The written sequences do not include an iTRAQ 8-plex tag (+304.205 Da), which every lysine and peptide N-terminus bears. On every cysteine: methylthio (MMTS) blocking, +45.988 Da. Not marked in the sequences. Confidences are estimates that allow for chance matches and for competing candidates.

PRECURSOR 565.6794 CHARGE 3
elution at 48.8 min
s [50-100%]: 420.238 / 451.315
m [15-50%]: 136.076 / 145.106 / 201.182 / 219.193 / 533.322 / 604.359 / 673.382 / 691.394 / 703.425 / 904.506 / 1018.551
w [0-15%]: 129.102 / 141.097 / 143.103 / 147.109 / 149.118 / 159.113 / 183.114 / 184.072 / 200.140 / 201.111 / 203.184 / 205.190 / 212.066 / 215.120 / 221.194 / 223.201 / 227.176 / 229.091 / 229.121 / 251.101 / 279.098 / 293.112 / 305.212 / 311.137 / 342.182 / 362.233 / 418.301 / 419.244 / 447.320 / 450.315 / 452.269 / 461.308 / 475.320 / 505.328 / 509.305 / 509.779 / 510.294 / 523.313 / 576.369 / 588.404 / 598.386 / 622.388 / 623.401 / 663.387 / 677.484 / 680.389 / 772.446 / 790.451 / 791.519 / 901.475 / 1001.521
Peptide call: DLASVNNLLK (confidence 99%)
Mods: only the fixed ones
Chemical formula: C61[13C]14H131N19[15N]2O22
Calculated mass: 1694.0188 Da
Mass error: -1.4 ppm
Share of listed intensity explained: 52%
Cleavages seen: 8 of 9
Protein match: Spectrin alpha chain, non-erythrocytic 1 (SPTAN1, Q13813)
Location: 1689-1698
Taxon: Homo sapiens
Identified fragments:
- 227.176: internal LL
- 229.091: internal NN
- 305.212: whole tag
- 420.238: b1
- 451.315: y1
- 505.328: a2
- 533.322: b2
- 576.369: a3
- 604.359: b3
- 673.382: b4-H2O
- 677.484: y3
- 691.394: b4
- 772.446: b5-H2O
- 790.451: b5
- 791.519: y4
- 904.506: b6
- 1001.521: b7-NH3
- 1018.551: b7

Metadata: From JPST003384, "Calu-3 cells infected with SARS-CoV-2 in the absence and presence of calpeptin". The material is from Homo sapiens. The sample: strain: Calu-3; material: cells. Enzyme used for proteolysis: trypsin. The mass spectrometer used for acquisition was TripleTOF 5600.